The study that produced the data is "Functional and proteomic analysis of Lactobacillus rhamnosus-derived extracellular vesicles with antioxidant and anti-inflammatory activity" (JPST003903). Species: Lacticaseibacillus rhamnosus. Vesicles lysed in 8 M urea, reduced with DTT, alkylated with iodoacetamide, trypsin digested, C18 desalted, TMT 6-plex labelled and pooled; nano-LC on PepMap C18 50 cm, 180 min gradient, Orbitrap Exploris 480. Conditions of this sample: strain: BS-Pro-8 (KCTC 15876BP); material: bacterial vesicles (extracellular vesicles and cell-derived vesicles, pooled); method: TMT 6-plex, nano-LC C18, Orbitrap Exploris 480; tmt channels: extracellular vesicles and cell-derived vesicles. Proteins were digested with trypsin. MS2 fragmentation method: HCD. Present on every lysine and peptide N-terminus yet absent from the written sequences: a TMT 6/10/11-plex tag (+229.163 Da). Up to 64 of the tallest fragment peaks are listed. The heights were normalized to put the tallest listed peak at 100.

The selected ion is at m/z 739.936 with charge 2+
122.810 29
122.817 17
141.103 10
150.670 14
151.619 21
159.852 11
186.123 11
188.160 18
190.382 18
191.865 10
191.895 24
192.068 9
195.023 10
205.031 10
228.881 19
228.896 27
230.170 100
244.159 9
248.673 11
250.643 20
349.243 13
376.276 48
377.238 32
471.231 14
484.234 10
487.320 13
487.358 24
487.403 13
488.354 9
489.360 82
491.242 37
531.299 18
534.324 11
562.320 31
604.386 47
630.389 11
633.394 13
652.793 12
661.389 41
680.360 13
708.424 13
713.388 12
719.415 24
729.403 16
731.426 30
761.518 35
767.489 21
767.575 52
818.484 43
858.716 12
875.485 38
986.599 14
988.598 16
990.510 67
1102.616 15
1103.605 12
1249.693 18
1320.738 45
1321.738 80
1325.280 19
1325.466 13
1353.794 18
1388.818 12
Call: FNAVVDDIK
How sure: 99%
Modifications: only the fixed ones | Chemical formula: C62[13C]8H113N13[15N]2O19 | Theoretical neutral mass: 1477.8546 Da | Cleavages seen: 8 of 8 | Protein match: Protein translocase subunit SecA (secA, A0AAP8J252) | Organism: Lacticaseibacillus rhamnosus | Residues whose order the peaks leave open: none
Peaks accounted for: 376.276 y1 | 489.360 y2 | 604.386 y3 | 719.415 y4 | 818.484 y5 | 988.598 y7 | 377.238 b1 | 562.320 b3 | 661.389 b4 | 875.485 b6 | 990.510 b7 | 1103.605 b8 | 349.243 a1 | 534.324 a3 | 633.394 a4 | 731.426 precursor-17^2 | 230.170 intact tag